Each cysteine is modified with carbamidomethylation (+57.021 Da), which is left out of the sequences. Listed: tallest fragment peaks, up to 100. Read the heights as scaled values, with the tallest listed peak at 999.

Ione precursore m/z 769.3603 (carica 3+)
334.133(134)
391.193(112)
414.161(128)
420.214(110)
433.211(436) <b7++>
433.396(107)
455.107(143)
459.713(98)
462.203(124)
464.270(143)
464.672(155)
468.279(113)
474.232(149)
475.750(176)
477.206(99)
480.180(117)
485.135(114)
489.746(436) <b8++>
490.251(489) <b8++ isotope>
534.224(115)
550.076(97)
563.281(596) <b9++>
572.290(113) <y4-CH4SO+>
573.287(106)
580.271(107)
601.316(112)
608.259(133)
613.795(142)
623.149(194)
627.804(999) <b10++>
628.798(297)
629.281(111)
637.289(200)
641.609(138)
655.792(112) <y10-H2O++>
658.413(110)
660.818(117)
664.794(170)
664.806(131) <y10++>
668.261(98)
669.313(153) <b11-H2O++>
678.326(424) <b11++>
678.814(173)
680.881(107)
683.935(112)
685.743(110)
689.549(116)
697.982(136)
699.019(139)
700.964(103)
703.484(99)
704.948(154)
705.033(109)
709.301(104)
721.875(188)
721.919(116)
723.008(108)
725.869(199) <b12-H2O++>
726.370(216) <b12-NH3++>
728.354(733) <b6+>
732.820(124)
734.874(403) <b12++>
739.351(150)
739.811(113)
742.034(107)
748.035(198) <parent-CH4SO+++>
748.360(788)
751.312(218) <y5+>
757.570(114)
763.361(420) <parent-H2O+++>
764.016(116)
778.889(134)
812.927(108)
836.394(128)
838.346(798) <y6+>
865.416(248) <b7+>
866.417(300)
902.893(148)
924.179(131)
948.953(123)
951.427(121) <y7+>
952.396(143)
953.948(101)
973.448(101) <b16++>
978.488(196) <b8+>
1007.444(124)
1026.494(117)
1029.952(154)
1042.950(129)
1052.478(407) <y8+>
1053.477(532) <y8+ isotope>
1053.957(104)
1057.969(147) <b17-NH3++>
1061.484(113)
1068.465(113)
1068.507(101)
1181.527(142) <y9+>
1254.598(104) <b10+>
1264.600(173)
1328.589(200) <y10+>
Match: LREEAEHLFETLSDQM[Oxidation]WR (confidence 99%)
Mods: oxidation on M16
Chemical formula: C100H152N28O33S
Error: -9.0 ppm
Explained intensity: 48%
Bonds covered: 9 of 17
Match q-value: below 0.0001
Precursor neutral mass: 2305.059 Da

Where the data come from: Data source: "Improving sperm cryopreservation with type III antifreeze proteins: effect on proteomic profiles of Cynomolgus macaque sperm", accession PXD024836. Recorded for this sample: organism: Macaca fascicularis; material: sperm. Digestion of the proteins employed trypsin. The spectra were recorded on timsTOF Pro.